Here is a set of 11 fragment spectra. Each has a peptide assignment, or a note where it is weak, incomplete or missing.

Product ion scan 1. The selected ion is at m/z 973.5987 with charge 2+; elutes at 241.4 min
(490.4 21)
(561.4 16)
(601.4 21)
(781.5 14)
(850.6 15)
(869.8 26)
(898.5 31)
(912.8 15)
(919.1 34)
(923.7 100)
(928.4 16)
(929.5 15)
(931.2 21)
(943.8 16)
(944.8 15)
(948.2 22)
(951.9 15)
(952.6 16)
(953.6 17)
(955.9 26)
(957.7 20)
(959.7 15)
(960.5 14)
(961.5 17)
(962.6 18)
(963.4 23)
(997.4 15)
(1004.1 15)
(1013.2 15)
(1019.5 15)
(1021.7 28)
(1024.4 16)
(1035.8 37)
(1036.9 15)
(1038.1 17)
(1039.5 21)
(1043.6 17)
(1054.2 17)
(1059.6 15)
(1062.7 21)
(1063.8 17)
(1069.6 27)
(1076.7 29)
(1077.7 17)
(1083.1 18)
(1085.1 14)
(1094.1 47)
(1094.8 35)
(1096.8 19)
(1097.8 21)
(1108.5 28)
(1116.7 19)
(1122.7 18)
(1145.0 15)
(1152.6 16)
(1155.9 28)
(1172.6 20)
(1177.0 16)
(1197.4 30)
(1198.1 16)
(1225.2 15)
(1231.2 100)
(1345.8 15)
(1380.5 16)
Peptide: [TMT6plex]-NIISLLNVFTPQK[TMT6plex] isolated at M+1
Est. probability: 0.15
Close rivals: [TMT6plex]-QSRIRNISSTVVK[TMT6plex] (prob. 0.10)
More than one sequence is compatible with the scan.
Peak identities (first sequence): y3+ (601.4) | y7+ (1062.7) | y7+ isotope (1063.8) | b8+ (1096.8)

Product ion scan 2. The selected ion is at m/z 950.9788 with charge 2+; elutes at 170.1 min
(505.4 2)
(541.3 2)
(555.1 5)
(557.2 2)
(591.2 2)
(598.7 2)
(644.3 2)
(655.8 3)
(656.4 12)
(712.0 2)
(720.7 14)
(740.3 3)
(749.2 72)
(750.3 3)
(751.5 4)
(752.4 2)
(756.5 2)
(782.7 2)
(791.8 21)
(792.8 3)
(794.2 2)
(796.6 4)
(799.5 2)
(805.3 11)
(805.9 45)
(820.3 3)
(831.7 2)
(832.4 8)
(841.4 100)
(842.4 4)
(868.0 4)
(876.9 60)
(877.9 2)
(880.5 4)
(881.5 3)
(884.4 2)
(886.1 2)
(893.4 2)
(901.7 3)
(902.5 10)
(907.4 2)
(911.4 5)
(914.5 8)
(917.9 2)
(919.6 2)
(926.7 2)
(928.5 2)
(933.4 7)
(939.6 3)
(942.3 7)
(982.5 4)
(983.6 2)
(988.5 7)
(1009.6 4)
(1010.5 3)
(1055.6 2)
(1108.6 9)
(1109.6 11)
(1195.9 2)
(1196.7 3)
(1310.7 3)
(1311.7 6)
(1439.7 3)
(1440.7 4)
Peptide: [TMT6plex]-AISHLEEVSDEGIAAM
Est. probability: 0.99
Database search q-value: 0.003
Peak identities: y6+ (591.2) | b11++ (720.7) | b12++ (749.2) | b5+ (751.5) | b5+ isotope (752.4) | y15-H2O++ (791.8) | b13++ (805.3) | b14++ (841.4) | b15++ (876.9) | b6+ (880.5) | b6+ isotope (881.5) | b7+ (1009.6) | b8+ (1108.6) | b10+ (1310.7) | b11+ (1439.7)

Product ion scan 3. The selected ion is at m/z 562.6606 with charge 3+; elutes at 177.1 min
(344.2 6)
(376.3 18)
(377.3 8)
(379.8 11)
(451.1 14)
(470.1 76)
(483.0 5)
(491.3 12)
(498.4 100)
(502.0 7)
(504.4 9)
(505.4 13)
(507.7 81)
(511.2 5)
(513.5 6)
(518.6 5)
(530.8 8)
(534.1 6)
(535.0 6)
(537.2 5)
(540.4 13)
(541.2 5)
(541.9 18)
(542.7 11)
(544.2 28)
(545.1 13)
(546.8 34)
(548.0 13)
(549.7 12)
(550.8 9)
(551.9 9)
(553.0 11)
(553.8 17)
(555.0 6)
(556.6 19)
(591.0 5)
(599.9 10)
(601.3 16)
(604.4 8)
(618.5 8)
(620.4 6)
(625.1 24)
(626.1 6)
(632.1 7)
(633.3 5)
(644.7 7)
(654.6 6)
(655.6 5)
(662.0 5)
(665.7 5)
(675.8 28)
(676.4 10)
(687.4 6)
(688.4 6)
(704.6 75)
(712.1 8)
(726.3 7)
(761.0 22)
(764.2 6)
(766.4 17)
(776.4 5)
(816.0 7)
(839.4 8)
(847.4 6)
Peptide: [TMT6plex]-NFLTAAIRPHGIF
Est. probability: 0.99
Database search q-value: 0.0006
Peak identities: b1+ (344.2) | b11+++ (470.1) | b2+ or y9++ (491.3) | b12+++ (507.7) | y10++ (541.9) | b3+ (604.4) | b10++ (675.8) | b4-H2O+ (687.4) | b11++ (704.6) | y6+ (726.3) | b12++ (761.0) | b5+ (776.4) | y7+ (839.4) | b6+ (847.4)

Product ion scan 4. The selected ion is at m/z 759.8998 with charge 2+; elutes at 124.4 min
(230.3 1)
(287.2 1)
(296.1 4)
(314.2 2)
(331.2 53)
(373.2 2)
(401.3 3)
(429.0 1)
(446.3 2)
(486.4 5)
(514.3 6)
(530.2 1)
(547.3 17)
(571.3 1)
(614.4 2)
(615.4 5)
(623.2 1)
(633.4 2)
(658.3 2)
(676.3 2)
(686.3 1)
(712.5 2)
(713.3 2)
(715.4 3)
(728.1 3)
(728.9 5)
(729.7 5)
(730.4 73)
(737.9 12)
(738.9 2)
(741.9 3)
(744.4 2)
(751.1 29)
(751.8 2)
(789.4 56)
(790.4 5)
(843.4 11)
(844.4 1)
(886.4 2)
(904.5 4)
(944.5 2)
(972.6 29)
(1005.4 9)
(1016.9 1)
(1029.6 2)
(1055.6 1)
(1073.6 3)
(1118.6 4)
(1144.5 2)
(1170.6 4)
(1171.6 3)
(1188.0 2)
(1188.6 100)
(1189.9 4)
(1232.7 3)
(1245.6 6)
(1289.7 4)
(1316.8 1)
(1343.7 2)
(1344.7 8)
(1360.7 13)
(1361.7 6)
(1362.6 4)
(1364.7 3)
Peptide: [TMT6plex]-GNLTDLETN[Deamidated]GVR
Est. probability: 0.99
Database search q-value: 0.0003
Peak identities: b1+ (287.2) | y3+ (331.2) | b2+ (401.3) | y4+ (446.3) | a3+ (486.4) | b3+ (514.3) | y5+ (547.3) | b4+ (615.4) | y6+ (676.3) | b5-NH3+ (713.3) | b5+ (730.4) | p-H2O++ (751.1) | y7+ (789.4) | y7+ isotope (790.4) | b6+ (843.4) | b6+ isotope (844.4) | y8+ (904.5) | b7+ (972.6) | y9+ (1005.4) | b8-H2O+ (1055.6) | b8+ (1073.6) | y10+ (1118.6) | b9-H2O+ (1170.6) | b9+ (1188.6) | y11+ (1232.7) | b10+ (1245.6) | b11+ (1344.7)

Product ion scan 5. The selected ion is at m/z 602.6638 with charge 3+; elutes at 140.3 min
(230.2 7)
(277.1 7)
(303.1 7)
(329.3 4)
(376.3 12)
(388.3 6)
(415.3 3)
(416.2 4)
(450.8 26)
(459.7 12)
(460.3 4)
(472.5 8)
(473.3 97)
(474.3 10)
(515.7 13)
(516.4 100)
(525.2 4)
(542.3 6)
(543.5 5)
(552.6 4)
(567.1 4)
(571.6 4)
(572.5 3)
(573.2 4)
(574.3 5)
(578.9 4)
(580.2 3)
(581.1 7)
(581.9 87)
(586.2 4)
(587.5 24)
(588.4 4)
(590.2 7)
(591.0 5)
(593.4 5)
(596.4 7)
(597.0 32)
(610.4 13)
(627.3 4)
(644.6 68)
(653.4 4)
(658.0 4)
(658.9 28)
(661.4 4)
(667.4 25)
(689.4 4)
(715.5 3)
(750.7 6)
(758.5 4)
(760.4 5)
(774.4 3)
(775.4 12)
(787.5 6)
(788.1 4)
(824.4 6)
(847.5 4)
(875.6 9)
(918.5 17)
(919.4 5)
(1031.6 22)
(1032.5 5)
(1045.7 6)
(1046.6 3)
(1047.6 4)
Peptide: [TMT6plex]-GDLSSASAIMGNPK[TMT6plex]
Est. probability: 0.99
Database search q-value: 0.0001
Peak identities: y1+ (376.3) | b8-H2O++ (450.8) | b8++ (459.7) | y2+ (473.3) | y2+ isotope (474.3) | b9++ (516.4) | b10++ (581.9) | y3+ (587.5) | y3+ isotope (588.4) | p-H2O+++ (597.0) | b11++ (610.4) | y4-NH3+ (627.3) | y4+ (644.6) | b12++ (667.4) | b5+ (689.4) | y5-NH3+ (758.5) | y5+ (775.4) | b7+ (847.5) | b8+ (918.5) | b8+ isotope (919.4) | b9+ (1031.6) | b9+ isotope (1032.5)

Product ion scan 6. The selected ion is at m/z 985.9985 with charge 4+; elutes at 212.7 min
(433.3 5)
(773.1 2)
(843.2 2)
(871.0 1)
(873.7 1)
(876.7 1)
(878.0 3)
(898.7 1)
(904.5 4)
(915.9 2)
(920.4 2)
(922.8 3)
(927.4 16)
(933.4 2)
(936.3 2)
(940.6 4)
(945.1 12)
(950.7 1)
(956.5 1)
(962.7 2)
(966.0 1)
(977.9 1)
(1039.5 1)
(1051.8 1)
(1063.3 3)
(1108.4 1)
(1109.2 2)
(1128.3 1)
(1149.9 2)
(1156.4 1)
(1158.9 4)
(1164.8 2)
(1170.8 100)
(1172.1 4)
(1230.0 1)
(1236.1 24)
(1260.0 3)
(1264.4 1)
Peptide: [TMT6plex]-VHPDLC[Carbamidomethyl]VIWVDAHTDINTPLTTSSGNLHGQPVAF
Est. probability: 0.60
Peak identities: y4+ (433.3) | b18++ (1158.9)

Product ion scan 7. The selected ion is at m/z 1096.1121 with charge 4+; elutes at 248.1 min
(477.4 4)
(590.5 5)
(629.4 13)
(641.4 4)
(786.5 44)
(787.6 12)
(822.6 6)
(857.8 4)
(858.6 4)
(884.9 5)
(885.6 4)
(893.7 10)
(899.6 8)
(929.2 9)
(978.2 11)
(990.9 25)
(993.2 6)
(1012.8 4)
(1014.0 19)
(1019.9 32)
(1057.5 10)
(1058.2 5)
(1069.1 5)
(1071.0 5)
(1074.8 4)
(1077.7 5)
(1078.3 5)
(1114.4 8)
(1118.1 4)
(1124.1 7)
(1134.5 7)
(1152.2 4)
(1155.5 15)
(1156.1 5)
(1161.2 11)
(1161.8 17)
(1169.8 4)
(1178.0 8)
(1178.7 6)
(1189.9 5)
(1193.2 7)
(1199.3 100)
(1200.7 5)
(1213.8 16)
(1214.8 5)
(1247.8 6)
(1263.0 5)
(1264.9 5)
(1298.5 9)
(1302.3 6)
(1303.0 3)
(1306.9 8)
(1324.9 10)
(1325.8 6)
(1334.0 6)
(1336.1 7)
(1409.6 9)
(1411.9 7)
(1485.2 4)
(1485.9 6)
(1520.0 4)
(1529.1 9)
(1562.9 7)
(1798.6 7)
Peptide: [TMT6plex]-AAPGDRTMLDSLWAAAQELQAWK[TMT6plex]SPGASLLPVLTK[TMT6plex] isolated at M+1
Est. probability: 0.98
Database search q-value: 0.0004
Peak identities: y2+ (477.4) | y3+ (590.5) | b10++ (629.4) | b5+ (641.4) | y5+ (786.5) | y5+ isotope (787.6) | b13++ (822.6) | b15++ (893.7) | y6+ (899.6) | b16++ (929.2) | y14++ (978.2) | b23+++ (990.9) | b17++ (993.2) | y7+ (1012.8) | b24+++ (1019.9) | b18++ (1057.5) | y16++ (1077.7) | y17++ (1134.5) | y28+++ (1161.8) | b20++ (1178.0) | b21++ (1213.8) | y19++ (1263.0) | y20++ (1298.5) | y11+ (1324.9) | y11+ isotope (1325.8) | y21++ (1334.0) | y12+ (1411.9) | b23++ (1485.2) | b24++ (1529.1)

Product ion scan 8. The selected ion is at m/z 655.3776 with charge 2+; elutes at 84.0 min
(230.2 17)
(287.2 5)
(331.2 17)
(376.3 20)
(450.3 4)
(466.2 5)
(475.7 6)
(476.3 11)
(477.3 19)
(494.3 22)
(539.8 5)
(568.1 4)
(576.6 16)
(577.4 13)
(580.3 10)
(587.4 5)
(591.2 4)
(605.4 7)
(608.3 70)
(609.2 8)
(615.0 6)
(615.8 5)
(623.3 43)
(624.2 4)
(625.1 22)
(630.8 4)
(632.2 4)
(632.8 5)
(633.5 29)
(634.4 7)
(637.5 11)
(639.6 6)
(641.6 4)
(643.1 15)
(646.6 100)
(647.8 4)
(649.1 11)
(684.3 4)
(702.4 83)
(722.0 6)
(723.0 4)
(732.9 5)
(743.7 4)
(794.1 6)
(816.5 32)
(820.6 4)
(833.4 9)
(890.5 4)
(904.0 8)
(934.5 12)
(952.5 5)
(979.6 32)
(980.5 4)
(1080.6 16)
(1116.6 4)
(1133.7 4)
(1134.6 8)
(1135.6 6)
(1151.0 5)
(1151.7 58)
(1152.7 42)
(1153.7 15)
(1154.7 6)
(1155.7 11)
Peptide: [TMT6plex]-TYNPQTK[TMT6plex]
Est. probability: 0.99
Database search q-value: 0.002
Peak identities: b1+ (331.2) | y1+ (376.3) | a2+ (466.2) | b2-H2O+ (476.3) | y2+ (477.3) | b2+ (494.3) | a3+ (580.3) | y3-H2O+ (587.4) | b3-NH3+ (591.2) | y3+ (605.4) | b3+ (608.3) | b3+ isotope (609.2) | p-H2O++ (646.6) | y4-H2O+ (684.3) | y4+ (702.4) | y5+ (816.5) | b5+ (833.4) | b6+ (934.5) | y6+ (979.6) | y6+ isotope (980.5)

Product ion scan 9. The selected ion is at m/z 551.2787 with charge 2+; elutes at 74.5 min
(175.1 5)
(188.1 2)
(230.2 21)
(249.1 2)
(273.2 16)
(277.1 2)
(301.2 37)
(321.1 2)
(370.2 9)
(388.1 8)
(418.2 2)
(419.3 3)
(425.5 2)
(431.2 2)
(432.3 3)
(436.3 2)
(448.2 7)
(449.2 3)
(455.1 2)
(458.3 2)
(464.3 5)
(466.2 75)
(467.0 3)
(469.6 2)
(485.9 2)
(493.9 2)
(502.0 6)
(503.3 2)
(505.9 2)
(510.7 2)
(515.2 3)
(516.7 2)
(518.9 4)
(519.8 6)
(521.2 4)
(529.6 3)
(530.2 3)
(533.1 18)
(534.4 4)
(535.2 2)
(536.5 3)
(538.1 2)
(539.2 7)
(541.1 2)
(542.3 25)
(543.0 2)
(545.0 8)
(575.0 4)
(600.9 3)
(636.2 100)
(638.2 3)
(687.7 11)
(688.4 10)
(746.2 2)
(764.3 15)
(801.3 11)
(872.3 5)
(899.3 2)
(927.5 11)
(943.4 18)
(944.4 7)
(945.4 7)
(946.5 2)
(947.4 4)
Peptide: [TMT6plex]-AYGDQYR
Est. probability: 0.99
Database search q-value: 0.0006
Peak identities: y1+ (175.1) | a1+ (273.2) | b1+ (301.2) | y2-NH3+ (321.1) | a2+ (436.3) | y3-H2O+ (448.2) | b2+ (464.3) | y3+ (466.2) | y3+ isotope (467.0) | b3-H2O+ (503.3) | b3+ (521.2) | p-H2O++ (542.3) | b4+ (636.2) | b5+ (764.3) | y6+ (801.3) | b6+ (927.5)

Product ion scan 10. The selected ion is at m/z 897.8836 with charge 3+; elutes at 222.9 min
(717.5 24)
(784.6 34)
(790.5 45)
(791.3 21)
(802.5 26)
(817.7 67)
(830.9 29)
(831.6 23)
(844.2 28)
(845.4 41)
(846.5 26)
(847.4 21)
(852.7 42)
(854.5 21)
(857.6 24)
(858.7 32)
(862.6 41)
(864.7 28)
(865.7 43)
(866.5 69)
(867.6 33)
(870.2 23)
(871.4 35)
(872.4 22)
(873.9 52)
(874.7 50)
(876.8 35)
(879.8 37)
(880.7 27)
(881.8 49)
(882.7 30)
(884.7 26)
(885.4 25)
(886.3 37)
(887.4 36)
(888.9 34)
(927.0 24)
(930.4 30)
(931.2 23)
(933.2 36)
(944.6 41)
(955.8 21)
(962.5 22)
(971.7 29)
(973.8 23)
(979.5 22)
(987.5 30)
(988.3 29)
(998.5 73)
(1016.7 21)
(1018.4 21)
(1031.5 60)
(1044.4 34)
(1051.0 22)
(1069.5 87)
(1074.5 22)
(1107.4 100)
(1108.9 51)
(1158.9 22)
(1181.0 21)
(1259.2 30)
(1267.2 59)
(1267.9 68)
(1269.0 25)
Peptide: [TMT6plex]-TVLNSFLSK[TMT6plex]GQILNLEVK[TMT6plex] isolated at M+1
Est. probability: 0.98
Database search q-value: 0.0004
Peak identities: y4+ (717.5) | b11++ (817.7) | y5+ (831.6) | y11++ (844.2) | y6+ (944.6) | b15++ (1044.4) | b16++ (1108.9) | y17++ (1181.0)

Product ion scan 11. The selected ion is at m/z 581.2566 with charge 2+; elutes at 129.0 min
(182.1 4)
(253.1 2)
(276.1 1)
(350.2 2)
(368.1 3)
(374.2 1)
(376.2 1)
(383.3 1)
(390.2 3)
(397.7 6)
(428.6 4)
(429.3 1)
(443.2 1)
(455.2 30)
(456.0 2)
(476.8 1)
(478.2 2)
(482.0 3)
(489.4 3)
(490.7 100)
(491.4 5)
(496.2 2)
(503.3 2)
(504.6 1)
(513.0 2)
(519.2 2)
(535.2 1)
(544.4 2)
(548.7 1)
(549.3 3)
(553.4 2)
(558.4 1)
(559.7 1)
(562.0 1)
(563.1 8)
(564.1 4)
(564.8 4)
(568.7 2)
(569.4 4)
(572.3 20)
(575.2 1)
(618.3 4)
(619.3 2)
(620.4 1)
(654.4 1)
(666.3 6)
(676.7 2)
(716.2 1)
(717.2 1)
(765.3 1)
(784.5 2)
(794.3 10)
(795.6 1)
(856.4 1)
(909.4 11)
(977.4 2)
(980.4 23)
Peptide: [TMT6plex]-C[Carbamidomethyl]EFQDAY
Est. probability: 0.99
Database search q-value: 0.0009
Peak identities: y1+ (182.1) | y3+ (368.1) | b1+ (390.2) | a2+ (491.4) | p-H2O++ (572.3) | b3+ (666.3) | b4+ (794.3) | b5+ (909.4) | b6+ (980.4)

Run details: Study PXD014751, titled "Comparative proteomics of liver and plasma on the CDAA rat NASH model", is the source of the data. The sample was prepared from Rattus norvegicus. Conditions of this sample: strain: Han Wistar (RjHan:WI); time: 12 weeks on diet; diet: CDAA and CSAA animals mixed in one TMT plex. Digestion enzyme: trypsin. Instrument: Orbitrap Fusion Lumos; fragmentation: CID. Fragments were measured at unit resolution, so match them within 0.5 m/z.